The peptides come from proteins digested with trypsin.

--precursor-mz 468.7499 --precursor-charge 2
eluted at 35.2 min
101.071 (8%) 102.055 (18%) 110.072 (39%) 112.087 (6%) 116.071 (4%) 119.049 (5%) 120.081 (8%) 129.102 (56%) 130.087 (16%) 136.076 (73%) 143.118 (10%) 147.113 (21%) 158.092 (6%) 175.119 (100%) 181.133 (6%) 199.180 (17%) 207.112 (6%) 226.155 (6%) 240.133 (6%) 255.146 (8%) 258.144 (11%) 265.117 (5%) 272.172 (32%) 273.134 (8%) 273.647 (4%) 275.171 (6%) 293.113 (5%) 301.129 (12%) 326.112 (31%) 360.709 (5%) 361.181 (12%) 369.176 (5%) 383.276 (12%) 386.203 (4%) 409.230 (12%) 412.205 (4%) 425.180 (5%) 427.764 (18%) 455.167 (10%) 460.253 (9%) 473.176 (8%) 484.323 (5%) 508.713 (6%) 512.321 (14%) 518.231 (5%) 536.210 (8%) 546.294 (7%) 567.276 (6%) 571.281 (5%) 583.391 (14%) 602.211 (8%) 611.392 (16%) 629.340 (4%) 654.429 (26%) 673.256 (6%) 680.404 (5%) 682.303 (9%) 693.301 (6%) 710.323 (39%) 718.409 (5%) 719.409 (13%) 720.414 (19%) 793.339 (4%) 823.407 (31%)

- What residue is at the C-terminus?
  Arginine, R.

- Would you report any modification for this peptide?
  Yes, report trioxidation on C6.

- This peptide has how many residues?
  Residue count: 7.

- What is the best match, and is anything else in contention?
  1. ILREVC[+47.9847]R [0.90]

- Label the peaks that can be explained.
  175.119 -> y1 | 710.323 -> y5 | 823.407 -> y6 | 326.112 -> y2 | 102.055 -> Imm-E | 199.180 -> a2 | 611.392 -> b5 | 512.321 -> b4 | 583.391 -> a5 | 383.276 -> b3 | 536.210 -> y4-H2O | 112.087 -> Imm-R-NH3 | 693.301 -> y5-NH3 | 158.092 -> y1-NH3 | 484.323 -> a4 | 425.180 -> y3 | 412.205 -> y6++

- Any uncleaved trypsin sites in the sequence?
  Missed sites: 1, after R3.

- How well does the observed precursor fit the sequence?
  Computed m/z 468.7502, giving -0.6 ppm error.

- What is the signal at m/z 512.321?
  m/z 512.321 corresponds to b4, i.e. the first 4 residues (ILRE), charge 1+.

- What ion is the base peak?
  Assignment for m/z 175.119: y1, i.e. the last residue (R), charge 1+.